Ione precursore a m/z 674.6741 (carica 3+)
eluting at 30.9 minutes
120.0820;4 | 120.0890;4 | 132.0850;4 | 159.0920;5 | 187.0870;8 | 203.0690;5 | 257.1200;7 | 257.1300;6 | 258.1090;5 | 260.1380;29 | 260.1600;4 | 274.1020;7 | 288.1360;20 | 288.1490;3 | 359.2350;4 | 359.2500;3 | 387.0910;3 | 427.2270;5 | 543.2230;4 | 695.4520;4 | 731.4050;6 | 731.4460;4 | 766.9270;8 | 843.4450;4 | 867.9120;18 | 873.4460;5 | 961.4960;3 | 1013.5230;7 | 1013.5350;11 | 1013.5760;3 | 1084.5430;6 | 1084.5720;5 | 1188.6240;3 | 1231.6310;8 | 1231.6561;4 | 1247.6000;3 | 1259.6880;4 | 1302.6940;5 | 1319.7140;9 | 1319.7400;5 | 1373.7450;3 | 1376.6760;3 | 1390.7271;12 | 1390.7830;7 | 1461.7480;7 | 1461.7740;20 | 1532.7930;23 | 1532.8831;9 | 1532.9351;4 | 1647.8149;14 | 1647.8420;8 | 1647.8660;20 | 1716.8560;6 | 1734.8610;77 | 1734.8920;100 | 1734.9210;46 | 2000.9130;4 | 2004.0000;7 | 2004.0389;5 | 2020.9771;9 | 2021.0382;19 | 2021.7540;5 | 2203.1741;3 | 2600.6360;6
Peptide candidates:
- TWSDAAAAFAGLSREEALR	0.90
Theoretical neutral mass: 2020.9967 Da
Share of listed intensity explained: 47%
Species: Homo sapiens
Order taken from the database: T1-W2, A8-E16, L18-R19
Matched peaks:
120.0820 imm F
159.0920 imm W
203.0690 int. SD
258.1090 int. DAA
260.1380 a2
288.1360 b2
359.2350 y3
543.2230 b5-H2O
731.4050 y14++
766.9270 y15++
843.4450 y7-NH3
867.9120 b17++
1013.5350 y9-NH3
1084.5720 y10-NH3
1231.6310 y11-NH3
1302.6940 y12-NH3
1319.7140 y12
1390.7271 y13
1461.7740 y14
1532.7930 y15
1647.8420 y16
1716.8560 y17-H2O
1734.8920 y17

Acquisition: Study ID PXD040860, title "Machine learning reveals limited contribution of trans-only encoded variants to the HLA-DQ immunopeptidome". Species sampled: Homo sapiens. Sample details: run type: fraction series; strain: IHW09090; material: HLA-homozygous B lymphoblastoid cells; medium: RPMI with 15% fetal bovine serum and sodium pyruvate; extract: HLA-DQ-bound peptides (SPVL3 antibody affinity eluate); fraction: RP-HPLC fraction 24. The analysis was done without digesting the sample with a protease. The peptides were measured on TripleTOF 5600.